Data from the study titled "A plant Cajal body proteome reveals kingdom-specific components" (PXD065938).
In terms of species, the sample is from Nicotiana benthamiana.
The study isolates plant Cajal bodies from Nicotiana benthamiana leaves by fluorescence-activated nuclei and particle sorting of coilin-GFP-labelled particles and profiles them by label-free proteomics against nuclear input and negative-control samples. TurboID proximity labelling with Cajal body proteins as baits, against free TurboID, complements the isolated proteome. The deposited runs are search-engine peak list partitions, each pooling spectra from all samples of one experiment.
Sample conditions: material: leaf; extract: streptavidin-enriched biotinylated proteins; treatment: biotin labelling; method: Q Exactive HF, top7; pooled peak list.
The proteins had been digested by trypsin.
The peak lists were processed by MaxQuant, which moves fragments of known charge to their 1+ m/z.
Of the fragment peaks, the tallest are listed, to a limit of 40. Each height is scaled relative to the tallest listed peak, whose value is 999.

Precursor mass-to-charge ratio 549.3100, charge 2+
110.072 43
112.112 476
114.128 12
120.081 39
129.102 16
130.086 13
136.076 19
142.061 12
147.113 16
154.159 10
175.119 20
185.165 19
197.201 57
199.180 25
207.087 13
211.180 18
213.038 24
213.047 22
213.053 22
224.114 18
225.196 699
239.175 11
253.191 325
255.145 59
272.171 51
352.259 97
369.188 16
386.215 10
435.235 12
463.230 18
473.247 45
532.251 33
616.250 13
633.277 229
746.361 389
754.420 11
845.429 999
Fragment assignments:
y1	175.119
y2	272.171
y3	386.215
y4	473.247
y5	633.277
y6	746.361
y7	845.429
b2	253.191
b3	352.259
y2-NH3	255.145
y3-NH3	369.188
y5-NH3	616.250
a1	112.112
a2	225.196
Peptide: [+26.0157]-IIVIC[+57.0215]SNPR, 0.85
Mods: an acetaldehyde adduct on the N-terminus and carbamidomethylation on C5 | Theoretical neutral mass: 1096.6063 Da | Error: -0.8 ppm | Matched intensity: 88% | Precursor neutral mass: 1096.605 Da | Residues the ladder does not order: I1-I2